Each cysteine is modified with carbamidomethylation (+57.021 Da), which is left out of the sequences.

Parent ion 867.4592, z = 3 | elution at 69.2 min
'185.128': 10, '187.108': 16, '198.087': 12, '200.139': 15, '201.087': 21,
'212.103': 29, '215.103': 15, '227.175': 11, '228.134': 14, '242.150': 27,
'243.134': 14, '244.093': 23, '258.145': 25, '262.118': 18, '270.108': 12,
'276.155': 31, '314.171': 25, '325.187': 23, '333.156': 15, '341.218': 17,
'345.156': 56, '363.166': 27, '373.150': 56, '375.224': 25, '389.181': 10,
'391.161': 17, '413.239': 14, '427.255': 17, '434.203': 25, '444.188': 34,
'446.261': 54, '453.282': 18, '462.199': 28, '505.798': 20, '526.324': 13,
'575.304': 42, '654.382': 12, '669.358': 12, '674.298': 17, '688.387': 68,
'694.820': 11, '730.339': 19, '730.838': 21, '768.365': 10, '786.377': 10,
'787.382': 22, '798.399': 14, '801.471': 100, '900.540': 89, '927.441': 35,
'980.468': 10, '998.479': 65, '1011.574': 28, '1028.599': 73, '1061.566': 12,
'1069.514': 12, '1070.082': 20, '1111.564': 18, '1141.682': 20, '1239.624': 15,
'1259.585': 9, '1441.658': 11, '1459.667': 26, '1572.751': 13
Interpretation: EGGFAPNLKTDEEAIQVILEAVEK [99%]
Modified residues: none; Theoretical neutral mass: 2599.3381 Da; Precursor mass error: +6.8 ppm; Intensity explained: 78%; Cleavages seen: 15 of 23; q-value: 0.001; Protein: Enolase (eno, A3DBQ5); Residues: 208-231; Species: Acetivibrio thermocellus; Neutral mass: 2599.356 Da; Termini: one end was not made by the enzyme; Residues the ladder does not order: E1-G3, P6-L8, K9-E12, E23-K24
Peak annotations: int. AI at 185.13, int. NL-28 at 200.14, int. EA at 201.09, int. PN at 212.10, int. IL at 227.18, int. NL at 228.13, int. IQ at 242.15, int. LE at 243.13, b3 at 244.09, y2-18 at 258.15, int. GGF at 262.12, y2 at 276.16, int. EAI at 314.17, int. PNL at 325.19, int. GGFA at 333.16, int. IQV at 341.22, a4 at 363.17, b4-18 at 373.15, y3 at 375.22, b4 at 391.16, int. LEAV at 413.24, int. ILEA at 427.26, a5 at 434.20, b5-18 at 444.19, y4 at 446.26, int. PNLK at 453.28, b5 at 462.20, y9-18^2 at 505.80, y5 at 575.30, int. PNLKTD at 669.36, y6 at 688.39, b13^2 at 694.82, b14^2 at 730.34, b14^2+i at 730.84, b8-18 at 768.37, b8 at 786.38, y7 at 801.47, y8 at 900.54, y9-17 at 1011.57, y9 at 1028.60, y19-17^2 at 1061.57, y19^2 at 1070.08, y10 at 1141.68, b12 at 1259.59, b14-18 at 1441.66, b14 at 1459.67, b15 at 1572.75

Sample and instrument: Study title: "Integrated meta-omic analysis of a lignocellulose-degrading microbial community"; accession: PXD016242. Sample details: organism: SEM1b microbial consortium (Ruminiclostridium thermocellum, Coprothermobacter proteolyticus, Methanothermobacter thermautotrophicus and others); material: cells from culture; medium: spruce cellulose medium; time: 23 h. Proteins were subjected to digestion with trypsin. MS2 spectra: HCD, acquired on Q Exactive.